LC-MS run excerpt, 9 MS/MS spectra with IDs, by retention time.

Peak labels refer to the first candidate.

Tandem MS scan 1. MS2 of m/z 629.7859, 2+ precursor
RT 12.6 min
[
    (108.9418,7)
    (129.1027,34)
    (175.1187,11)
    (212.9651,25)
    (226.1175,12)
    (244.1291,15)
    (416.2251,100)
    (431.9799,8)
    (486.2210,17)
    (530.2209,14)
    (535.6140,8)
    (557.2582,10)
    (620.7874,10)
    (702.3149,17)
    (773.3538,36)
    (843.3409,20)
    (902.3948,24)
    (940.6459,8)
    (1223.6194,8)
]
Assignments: y1 175.1187 | internal-DK 244.1291 | y4 416.2251 | b4 486.2210 | b5 557.2582 | y8 702.3149 | y9 773.3538 | b9 843.3409 | y10 902.3948
Rank 1: [Acetyl]-ADKEAGGGDPGSR
Posterior probability: 90%
Close rivals: none
Precursor mass error: -1.0 ppm
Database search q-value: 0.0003
Precursor neutral mass: 1257.557 Da

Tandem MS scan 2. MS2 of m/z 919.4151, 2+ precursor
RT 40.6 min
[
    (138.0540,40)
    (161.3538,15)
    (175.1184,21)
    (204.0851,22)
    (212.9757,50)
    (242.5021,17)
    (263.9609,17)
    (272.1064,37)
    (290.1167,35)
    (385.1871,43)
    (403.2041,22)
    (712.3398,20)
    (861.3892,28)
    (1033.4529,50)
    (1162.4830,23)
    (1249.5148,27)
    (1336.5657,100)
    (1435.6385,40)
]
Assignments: y1 175.1184 | b3-H2O 272.1064 | b3 290.1167 | b4-H2O 385.1871 | b4 403.2041 | y7 861.3892 | y9 1033.4529 | y10 1162.4830 | y11 1249.5148 | y12 1336.5657 | y13 1435.6385
Rank 1: AMSLVSSEGDSEQNEVR
Posterior probability: 99%
Close rivals: none
Precursor mass error: -0.2 ppm
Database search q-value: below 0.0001
Precursor neutral mass: 1836.816 Da

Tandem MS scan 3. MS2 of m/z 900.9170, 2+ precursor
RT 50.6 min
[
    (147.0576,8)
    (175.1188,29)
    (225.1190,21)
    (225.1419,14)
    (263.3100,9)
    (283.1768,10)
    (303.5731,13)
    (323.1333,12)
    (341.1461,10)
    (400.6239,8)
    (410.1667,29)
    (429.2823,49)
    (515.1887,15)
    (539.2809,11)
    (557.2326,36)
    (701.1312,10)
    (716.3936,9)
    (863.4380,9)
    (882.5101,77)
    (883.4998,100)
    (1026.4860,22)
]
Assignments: internal-PGK 283.1768 | b3-H2O 323.1333 | b3 341.1461 | y4 429.2823 | b4 515.1887 | y7 716.3936 | y8 863.4380 | y9 1026.4860
Rank 1: [Gln->pyro-Glu]-QTQC[Propionamide]FLYM[Oxidation]ASEPGKK
Posterior probability: 90%
Close rivals: none
Precursor mass error: -1.6 ppm
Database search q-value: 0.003
Precursor neutral mass: 1799.819 Da

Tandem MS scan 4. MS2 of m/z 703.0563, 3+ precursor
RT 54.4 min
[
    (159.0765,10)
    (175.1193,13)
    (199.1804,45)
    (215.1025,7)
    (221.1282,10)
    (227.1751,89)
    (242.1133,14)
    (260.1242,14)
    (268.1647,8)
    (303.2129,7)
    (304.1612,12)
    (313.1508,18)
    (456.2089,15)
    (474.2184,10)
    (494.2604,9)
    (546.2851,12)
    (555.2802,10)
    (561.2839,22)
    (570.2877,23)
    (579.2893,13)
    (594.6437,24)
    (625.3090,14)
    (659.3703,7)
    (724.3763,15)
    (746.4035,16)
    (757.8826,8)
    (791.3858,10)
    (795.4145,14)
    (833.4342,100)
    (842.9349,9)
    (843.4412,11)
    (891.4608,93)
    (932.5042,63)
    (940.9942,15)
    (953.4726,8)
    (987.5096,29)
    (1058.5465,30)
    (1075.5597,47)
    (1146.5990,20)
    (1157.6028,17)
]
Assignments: y1 175.1193 | a2 199.1804 | b2 227.1751 | internal-PGI 268.1647 | y2 303.2129 | y8++ 494.2604 | y16+++ 594.6437 | internal-PGIYGH 625.3090 | y13++ 757.8826 | y6 791.3858 | y15++ 842.9349 | y15++ isotope 843.4412 | y16++ 891.4608 | y17++ 940.9942 | y8 987.5096 | y9 1058.5465
Rank 1: ILVPGIYGHVAPVTEEEKR
Posterior probability: 99%
Close rivals: none
Precursor mass error: -0.1 ppm
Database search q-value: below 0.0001
Precursor neutral mass: 2106.147 Da

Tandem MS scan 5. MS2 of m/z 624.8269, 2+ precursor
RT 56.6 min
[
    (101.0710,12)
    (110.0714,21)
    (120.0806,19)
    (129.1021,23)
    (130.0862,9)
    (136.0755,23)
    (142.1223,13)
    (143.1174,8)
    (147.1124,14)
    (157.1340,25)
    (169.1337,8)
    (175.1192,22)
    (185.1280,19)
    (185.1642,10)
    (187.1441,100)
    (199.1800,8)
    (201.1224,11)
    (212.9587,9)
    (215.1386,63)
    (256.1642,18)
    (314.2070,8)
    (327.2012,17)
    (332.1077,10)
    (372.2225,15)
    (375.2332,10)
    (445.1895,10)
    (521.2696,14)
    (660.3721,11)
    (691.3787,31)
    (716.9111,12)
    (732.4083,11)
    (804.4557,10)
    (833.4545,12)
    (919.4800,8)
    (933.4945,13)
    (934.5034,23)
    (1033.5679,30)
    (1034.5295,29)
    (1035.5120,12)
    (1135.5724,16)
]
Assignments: y1-H2O 129.1021 | y1-NH3 130.0862 | y1 147.1124 | a2 187.1441 | internal-IS 201.1224 | b2 215.1386 | internal-TDD 332.1077 | b4 445.1895 | y4 521.2696 | y6 691.3787 | y7 804.4557 | y8 919.4800 | y9 1034.5295 | y10 1135.5724
Rank 1: ITDDIGISTWK
Posterior probability: 99%
Close rivals: none
Precursor mass error: -0.4 ppm
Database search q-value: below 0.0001
Precursor neutral mass: 1247.639 Da

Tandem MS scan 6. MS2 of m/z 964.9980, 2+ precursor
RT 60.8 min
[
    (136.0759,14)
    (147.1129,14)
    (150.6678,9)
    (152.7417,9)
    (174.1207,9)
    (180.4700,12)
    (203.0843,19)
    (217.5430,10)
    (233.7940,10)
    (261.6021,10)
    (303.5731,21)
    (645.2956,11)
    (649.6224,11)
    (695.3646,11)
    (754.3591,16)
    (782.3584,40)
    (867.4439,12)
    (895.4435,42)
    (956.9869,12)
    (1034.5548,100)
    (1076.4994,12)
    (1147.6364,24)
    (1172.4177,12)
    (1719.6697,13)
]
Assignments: y1 147.1129 | b2 203.0843 | b6 645.2956 | y6 695.3646 | a7 754.3591 | b7 782.3584 | a8 867.4439 | b8 895.4435 | y9 1034.5548 | y10 1147.6364
Rank 1: AMLSNQHIPLESSNLFK
Posterior probability: 90%
Close rivals: none
Precursor mass error: -0.6 ppm
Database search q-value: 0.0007
Precursor neutral mass: 1927.981 Da

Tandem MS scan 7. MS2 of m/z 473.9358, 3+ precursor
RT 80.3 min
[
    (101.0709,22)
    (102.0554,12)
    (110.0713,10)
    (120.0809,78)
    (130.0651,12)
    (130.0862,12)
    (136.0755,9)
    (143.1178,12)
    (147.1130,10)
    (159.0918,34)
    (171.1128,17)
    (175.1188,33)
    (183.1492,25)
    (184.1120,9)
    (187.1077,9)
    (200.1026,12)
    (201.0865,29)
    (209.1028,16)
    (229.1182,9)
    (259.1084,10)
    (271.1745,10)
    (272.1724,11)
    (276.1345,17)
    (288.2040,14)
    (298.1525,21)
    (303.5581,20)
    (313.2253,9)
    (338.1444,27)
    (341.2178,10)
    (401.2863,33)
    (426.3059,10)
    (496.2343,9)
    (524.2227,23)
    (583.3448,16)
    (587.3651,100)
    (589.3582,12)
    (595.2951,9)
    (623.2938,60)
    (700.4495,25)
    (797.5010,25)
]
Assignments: Imm-E 102.0554 | Imm-H 110.0713 | Imm-W 159.0918 | y1 175.1188 | b2 209.1028 | y2-NH3 271.1745 | y2 288.2040 | b3 338.1444 | y3 401.2863 | b4 524.2227 | y4 587.3651 | a5 595.2951 | b5 623.2938 | y5 700.4495 | y6 797.5010
Rank 1: AHEWVPLWLLR
Posterior probability: 99%
Close rivals: none
Precursor mass error: +2.3 ppm
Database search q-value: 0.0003
Precursor neutral mass: 1418.786 Da

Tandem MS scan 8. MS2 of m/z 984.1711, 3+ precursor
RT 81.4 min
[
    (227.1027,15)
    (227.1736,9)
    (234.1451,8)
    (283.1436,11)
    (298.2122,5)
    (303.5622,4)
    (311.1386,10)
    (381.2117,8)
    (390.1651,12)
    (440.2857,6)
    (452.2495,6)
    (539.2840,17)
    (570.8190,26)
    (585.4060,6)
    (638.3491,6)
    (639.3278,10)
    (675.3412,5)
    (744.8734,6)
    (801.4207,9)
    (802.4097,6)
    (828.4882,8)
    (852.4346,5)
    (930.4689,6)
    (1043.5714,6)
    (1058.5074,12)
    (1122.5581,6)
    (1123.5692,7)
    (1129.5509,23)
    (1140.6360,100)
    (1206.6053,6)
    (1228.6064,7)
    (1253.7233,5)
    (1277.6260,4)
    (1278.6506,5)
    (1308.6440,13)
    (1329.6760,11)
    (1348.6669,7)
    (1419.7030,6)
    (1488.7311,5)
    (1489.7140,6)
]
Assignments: internal-EP 227.1027 | internal-IL 227.1736 | a2 283.1436 | internal-LLA 298.2122 | b2 311.1386 | internal-PEY 390.1651 | y10++ 570.8190 | y5 585.4060 | y7 828.4882 | y9 1043.5714 | y10 1140.6360 | y11 1253.7233 | b11 1308.6440
Rank 1: YFLDNLDKLGEPEYIPSQQDILLAR
Posterior probability: 90%
Close rivals: none
Precursor mass error: -7.1 ppm
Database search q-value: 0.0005
Precursor neutral mass: 2949.491 Da

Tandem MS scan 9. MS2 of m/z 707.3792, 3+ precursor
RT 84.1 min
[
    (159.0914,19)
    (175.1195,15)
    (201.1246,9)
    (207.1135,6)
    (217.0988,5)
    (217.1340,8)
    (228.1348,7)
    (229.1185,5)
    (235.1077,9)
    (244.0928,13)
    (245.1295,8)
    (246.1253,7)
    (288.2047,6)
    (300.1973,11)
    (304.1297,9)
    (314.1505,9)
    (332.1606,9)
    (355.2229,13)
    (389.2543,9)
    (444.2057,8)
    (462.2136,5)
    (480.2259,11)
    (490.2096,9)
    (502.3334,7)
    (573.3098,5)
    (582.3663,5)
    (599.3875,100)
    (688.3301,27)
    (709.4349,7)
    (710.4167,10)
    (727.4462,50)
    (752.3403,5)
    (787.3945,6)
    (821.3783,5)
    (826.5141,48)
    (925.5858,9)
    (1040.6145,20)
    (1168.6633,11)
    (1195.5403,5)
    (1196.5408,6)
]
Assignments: Imm-W 159.0914 | y1 175.1195 | internal-SI 201.1246 | a2 207.1135 | b2-H2O 217.0988 | internal-PF-CO 217.1340 | internal-VQ 228.1348 | b2 235.1077 | internal-QD 244.0928 | internal-PF 245.1295 | y2 288.2047 | y5++ 300.1973 | b3-H2O 304.1297 | internal-PFS-H2O 314.1505 | internal-PFS 332.1606 | y6-H2O++ 355.2229 | y3 389.2543 | internal-SIQD 444.2057 | b4-H2O 490.2096 | y4 502.3334 | y5-NH3 582.3663 | y5 599.3875 | internal-PFSIQD 688.3301 | y6-H2O 709.4349 | y6-NH3 710.4167 | y6 727.4462 | b6 752.3403 | y7 826.5141 | y8 925.5858 | y9 1040.6145 | y10 1168.6633 | b10 1195.5403 | b10 isotope 1196.5408
Rank 1: FSSWPFSIQDVVQPLTLR
Posterior probability: 99%
Close rivals: none
Precursor mass error: +2.6 ppm
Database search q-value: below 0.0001
Precursor neutral mass: 2119.116 Da

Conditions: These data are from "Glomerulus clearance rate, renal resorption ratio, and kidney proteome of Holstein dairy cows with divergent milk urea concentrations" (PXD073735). This sample is of Bos taurus origin. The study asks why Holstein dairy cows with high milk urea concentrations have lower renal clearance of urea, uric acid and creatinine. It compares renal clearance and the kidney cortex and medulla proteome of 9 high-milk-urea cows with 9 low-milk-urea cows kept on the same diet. Sample conditions: strain: German Holstein; material: kidney cortex and medulla; medium: total mixed ration, 15% crude protein. Enzymatic digestion was performed using trypsin. Mass spectrometer: Q Exactive HF.